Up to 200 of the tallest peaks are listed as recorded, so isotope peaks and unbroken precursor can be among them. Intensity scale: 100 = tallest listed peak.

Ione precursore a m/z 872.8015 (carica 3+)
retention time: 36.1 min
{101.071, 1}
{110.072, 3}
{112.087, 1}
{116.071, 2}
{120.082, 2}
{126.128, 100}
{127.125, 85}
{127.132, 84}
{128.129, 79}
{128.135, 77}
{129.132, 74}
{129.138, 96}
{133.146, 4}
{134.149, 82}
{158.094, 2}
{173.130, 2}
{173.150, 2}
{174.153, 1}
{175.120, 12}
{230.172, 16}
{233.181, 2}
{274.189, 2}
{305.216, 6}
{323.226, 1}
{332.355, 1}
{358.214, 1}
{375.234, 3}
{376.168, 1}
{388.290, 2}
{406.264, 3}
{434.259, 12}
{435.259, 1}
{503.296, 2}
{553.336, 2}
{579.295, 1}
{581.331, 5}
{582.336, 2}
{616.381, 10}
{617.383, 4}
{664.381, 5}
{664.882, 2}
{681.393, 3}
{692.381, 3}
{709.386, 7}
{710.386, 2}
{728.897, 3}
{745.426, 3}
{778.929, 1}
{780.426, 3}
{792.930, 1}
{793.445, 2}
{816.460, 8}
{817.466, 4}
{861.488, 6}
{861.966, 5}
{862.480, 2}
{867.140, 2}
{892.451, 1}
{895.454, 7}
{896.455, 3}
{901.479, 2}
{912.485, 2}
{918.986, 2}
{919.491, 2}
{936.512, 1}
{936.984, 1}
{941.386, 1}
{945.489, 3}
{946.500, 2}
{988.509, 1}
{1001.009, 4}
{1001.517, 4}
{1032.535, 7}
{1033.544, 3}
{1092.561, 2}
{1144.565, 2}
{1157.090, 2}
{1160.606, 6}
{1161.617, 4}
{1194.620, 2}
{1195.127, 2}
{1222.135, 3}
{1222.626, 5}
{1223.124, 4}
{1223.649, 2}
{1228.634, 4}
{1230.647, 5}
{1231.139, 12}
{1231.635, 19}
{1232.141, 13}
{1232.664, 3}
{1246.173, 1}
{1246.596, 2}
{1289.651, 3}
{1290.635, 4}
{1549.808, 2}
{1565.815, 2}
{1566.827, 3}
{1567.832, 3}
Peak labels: 175.120 = y1+ +R, 274.189 = y2+ +V, 375.234 = y3+ +T, 503.296 = y4+ +Q, 616.381 = y5+ +L, 745.426 = y6+ +E, 816.460 = y7+ +A, 945.489 = y8+ +E, 1032.535 = y9+ +S, 1160.606 = y10+ +Q, 1289.651 = y11+ +E, 861.488 = y12++ +K(tmtpro), 918.986 = y13++ +D, 434.259 = b1+ +(tmtpro)-E, 581.331 = b2+ +F, 709.386 = b3+ +Q, 780.426 = b4+ +A, 895.454 = b5+ +D, 664.381 = b6++ +K(tmtpro), 728.897 = b7++ +E, 792.930 = b8++ +Q, 1001.009 = b12++, 158.094 = y1-NH3+, 358.214 = y3-NH3+, 1566.827 = b8-H2O+, 892.451 = b10-NH3++, 406.264 = a1+, 553.336 = a2+, 681.393 = a3+, 101.071 = imm Q, 112.087 = imm R-NH3, 120.082 = imm F, 305.216 = tag ion, 126.128 = reporter ion, 127.125 = reporter ion, 127.132 = reporter ion, 128.129 = reporter ion, 128.135 = reporter ion, 129.132 = reporter ion, 129.138 = reporter ion, 133.146 = reporter ion, 134.149 = reporter ion, 435.259 = b1+ isotope, 582.336 = b2+ isotope, 617.383 = y5+ isotope, 664.882 = b6++ isotope, 710.386 = b3+ isotope, 817.466 = y7+ isotope, 896.455 = b5+ isotope, 919.491 = y13++ isotope, 946.500 = y8+ isotope, 1001.517 = b12++ isotope, 1033.544 = y9+ isotope, 1161.617 = y10+ isotope, 1567.832 = b8-H2O+ isotope
Match: (tmtpro)-EFQADK(tmtpro)EQSEAELQTVR
Posterior probability: 99%
Lower-ranked matches: none
Modified residues: a TMTpro tag on the N-terminus and a TMTpro tag on K6 | Bond coverage: 16 of 16 | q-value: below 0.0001 | Source protein: Calcium-binding and coiled-coil domain-containing protein 1 (Calcoco1, Q8CGU1) | Residues: 274-290 | Species: Mus musculus | Observed mass: 2615.383 Da | Order taken from the database: none

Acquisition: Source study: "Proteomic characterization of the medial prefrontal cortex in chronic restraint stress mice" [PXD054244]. In terms of species, the sample is from Mus musculus. Conditions of this sample: material: medial prefrontal cortex. The peptides result from digestion with trypsin. Spectra from Orbitrap Fusion Lumos.